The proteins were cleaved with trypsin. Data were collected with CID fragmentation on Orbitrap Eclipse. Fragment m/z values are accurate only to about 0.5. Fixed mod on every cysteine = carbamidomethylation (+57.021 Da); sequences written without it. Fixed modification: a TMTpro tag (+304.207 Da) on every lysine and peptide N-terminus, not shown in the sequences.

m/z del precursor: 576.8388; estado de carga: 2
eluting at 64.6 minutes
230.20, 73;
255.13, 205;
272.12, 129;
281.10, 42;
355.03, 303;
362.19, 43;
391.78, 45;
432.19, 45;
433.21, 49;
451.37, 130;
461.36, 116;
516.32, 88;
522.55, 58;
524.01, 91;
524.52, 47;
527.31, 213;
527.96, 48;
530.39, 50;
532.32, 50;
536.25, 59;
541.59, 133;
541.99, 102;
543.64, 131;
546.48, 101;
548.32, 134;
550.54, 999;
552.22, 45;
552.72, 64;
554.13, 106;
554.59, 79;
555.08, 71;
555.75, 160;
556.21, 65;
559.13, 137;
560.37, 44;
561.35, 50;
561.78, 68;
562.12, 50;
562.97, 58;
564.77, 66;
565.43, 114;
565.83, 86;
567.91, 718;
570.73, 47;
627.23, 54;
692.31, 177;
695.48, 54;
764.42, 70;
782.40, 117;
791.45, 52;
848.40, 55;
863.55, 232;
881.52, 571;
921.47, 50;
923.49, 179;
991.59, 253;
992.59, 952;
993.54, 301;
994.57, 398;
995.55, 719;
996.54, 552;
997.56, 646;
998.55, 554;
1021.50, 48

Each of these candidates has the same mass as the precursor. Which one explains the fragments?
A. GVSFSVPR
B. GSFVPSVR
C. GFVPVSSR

A
Compare the matched b and y ions: 9 for A, 3 for B and 2 for C.

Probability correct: 99%
What each peak is: {"y2-NH3": 255.13, "y2": 272.12, "b1": 362.19, "a2": 433.21, "b2": 461.36, "b3-H2O": 530.39, "b3": 548.32, "prec-H2O^2+": 567.91, "y6": 692.31, "b4": 695.48, "b5-H2O": 764.42, "b5": 782.40, "y7": 791.45, "b6-H2O": 863.55, "b6": 881.52}